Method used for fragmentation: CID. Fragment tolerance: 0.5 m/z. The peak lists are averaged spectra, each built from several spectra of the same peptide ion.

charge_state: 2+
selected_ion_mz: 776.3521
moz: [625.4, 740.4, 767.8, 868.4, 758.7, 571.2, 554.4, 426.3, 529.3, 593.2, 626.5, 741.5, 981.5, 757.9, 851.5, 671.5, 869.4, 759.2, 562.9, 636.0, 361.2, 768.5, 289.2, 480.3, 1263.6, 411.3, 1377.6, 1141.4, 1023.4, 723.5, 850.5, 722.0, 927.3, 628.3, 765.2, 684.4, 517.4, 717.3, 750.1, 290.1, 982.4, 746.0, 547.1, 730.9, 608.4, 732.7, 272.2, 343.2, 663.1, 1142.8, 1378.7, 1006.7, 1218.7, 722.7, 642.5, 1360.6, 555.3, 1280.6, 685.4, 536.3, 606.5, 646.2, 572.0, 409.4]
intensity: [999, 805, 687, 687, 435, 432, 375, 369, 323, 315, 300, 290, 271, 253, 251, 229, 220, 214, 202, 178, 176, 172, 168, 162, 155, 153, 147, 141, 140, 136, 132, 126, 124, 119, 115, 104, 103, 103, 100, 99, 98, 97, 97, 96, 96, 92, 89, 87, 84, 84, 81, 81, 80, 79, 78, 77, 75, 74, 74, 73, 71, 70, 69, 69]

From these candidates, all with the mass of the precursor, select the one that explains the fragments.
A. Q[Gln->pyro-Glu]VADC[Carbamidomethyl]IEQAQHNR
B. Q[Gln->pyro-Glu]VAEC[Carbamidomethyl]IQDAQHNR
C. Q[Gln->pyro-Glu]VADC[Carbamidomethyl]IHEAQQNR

B; Q[Gln->pyro-Glu]VAEC[Carbamidomethyl]IQDAQHNR.

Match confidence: near certain, 99%
Marked peaks:
mz,ion
272.2,y2-NH3
289.2,y2
411.3,b4
426.3,y3
536.3,y4-H2O
554.4,y4
555.3,y4 isotope
571.2,b5
608.4,y5-NH3
625.4,y5
626.5,y5 isotope
636.0,y10^2+
671.5,y11^2+
684.4,b6
740.4,y6
741.5,y6 isotope
767.8,prec-H2O^2+
868.4,y7
869.4,y7 isotope
927.3,b8
981.5,y8
982.4,y8 isotope
1263.6,b11
1360.6,b12-NH3
1377.6,b12
1378.7,b12 isotope